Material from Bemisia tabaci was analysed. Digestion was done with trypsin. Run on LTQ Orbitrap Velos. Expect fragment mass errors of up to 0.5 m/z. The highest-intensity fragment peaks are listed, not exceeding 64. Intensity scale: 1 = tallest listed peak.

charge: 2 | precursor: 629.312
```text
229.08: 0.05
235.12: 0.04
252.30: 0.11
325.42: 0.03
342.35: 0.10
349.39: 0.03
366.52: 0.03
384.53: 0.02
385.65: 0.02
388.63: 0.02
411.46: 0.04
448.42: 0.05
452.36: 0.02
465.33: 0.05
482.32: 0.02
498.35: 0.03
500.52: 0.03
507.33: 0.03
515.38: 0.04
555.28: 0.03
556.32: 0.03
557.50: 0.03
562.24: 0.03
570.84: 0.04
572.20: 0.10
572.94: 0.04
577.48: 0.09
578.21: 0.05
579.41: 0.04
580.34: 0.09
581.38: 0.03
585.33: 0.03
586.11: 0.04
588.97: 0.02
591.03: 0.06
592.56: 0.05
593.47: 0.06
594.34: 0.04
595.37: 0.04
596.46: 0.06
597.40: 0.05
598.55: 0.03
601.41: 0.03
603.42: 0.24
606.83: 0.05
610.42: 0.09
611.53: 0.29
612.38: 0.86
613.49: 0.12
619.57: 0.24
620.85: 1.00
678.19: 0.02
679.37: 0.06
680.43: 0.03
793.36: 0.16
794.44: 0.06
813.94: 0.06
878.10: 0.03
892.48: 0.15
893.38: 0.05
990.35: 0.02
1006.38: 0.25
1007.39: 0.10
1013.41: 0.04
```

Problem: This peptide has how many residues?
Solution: Number of residues: 10.

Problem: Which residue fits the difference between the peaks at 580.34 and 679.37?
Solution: Delta = 99.03; match: valine (V) (residue mass 99.07).

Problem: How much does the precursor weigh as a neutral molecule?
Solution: 1256.609 Da [(m/z − 1.00728) × 2].

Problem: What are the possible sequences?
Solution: NHNVNVQNYR
Assignment confidence: 90%

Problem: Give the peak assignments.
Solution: 580.34 y4, 679.37 y5, 793.36 y6, 892.48 y7, 1006.38 y8, 572.20 y9++, 252.30 b2, 465.33 b4, 235.12 b2-NH3, 581.38 y4 isotope, 680.43 y5 isotope, 794.44 y6 isotope, 893.38 y7 isotope, 1007.39 y8 isotope